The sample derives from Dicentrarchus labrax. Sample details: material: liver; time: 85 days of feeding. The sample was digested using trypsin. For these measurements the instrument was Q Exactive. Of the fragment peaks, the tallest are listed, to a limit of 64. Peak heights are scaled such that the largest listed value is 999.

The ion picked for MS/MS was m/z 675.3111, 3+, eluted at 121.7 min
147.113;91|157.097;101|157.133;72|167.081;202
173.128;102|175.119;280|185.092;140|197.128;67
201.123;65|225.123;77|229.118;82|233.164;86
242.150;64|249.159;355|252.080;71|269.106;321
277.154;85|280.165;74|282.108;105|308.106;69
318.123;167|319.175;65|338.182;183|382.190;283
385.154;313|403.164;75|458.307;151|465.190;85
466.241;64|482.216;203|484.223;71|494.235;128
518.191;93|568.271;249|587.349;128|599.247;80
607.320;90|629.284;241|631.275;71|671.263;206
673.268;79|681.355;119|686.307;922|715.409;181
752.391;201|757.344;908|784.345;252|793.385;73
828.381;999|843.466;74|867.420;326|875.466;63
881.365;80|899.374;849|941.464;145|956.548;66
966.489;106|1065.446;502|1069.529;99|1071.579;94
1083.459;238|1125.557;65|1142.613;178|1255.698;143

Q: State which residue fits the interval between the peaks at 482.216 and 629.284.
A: The gap equals 147.068 and corresponds to phenylalanine (F), which has a residue mass of 147.068.

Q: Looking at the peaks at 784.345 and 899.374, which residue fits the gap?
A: The gap amounts to 115.029; the matching residue is aspartate (D) at residue mass 115.027.

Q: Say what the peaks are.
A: y1 +R at 175.119; y3 +FC(+57.02) at 482.216; y4 +F at 629.284; y5 +G at 686.307; y6 +A at 757.344; y7 +A at 828.381; y8 +I at 941.464; y10 +PS at 1125.557; b2 +MH at 269.106; b3 +I at 382.190; b5 +C(+57.02)E at 671.263; b6 +L at 784.345; b7 +D at 899.374; b9 +PS at 1083.459; y2-NH3 at 318.123; y3-NH3 at 465.190; b7-H2O at 881.365; b9-H2O at 1065.446; internal PS-CO at 157.097; internal PS-H2O at 167.081; internal SI-CO at 173.128; internal PS at 185.092; internal SI at 201.123; internal LD at 229.118; internal FC(+57.02) at 308.106; internal IC(+57.02)E-H2O at 385.154; internal IC(+57.02)E at 403.164; internal C(+57.02)ELD at 518.191

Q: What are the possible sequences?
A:
#1 MHIC(+57.02)ELDPSIAAGFFC(+57.02)R: confident, 99%

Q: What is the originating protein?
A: Cysteine protease (A0A8P4KLA3), residues 326 to 342; the same sequence is also encoded elsewhere (other genes: 3).

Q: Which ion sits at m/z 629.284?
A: Identity of m/z 629.284: y4 - the last 4 residues (FFCR), charge 1+.

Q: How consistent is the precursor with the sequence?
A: The calculated m/z equals 675.3111; accordingly, the error equals 0.0 ppm.

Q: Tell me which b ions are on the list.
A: b2, b3, b5, b6, b7 and b9.